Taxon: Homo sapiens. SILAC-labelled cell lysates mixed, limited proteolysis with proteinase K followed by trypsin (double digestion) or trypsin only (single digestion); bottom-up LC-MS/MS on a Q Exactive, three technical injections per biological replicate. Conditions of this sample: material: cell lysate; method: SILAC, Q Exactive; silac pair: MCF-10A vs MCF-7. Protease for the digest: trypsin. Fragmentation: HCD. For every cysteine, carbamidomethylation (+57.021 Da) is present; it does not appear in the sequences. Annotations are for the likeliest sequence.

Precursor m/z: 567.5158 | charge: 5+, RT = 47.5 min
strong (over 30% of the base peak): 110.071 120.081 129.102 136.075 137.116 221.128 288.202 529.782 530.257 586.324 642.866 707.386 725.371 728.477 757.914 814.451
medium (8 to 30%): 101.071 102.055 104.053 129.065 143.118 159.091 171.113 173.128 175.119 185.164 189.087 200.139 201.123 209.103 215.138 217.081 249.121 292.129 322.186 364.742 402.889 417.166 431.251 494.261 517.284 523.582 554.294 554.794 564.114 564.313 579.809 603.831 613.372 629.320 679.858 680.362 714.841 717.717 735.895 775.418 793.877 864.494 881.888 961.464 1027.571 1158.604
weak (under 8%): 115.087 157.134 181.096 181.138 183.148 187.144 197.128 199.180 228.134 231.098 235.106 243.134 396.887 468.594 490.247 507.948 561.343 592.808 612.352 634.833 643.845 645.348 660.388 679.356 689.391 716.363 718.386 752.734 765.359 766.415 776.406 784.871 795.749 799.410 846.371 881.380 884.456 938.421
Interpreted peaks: 586.324 y_10++, 529.782 y_9++, 110.071 imm(H), 642.866 y_11++, 757.914 y_13++, 707.386 y_12++, 814.451 y_14++, 288.202 y_2, 209.103 b_2, 175.119 y_1, 494.261 y_8++, 564.114 prec-NH3^5, 102.055 imm(E), 564.313 prec-NH3^5 isotope, 775.418 b_15++, 603.831 b_12++, 554.294 b_11++, 322.186 b_3, 402.889 b_12+++, 517.284 b_15+++, 490.247 b_10++, 752.734 y_20+++, 766.415 b_15-H2O++
Top candidate: HALKGAGTNEKVLTEIIASRTPEELR
Estimated confidence: confident, 99%
Close rivals: none
Modifications: none
Molecular formula: C122H209N37O40
Calculated monoisotopic mass: 2832.5458 Da
Mass error: -1.1 ppm
Protein match: Annexin A5 (ANXA5, P08758)
Location: 98-123
Taxon: Homo sapiens
Stretches of unproven order: H1-A2, K4-A6, G7-E10, S19-E24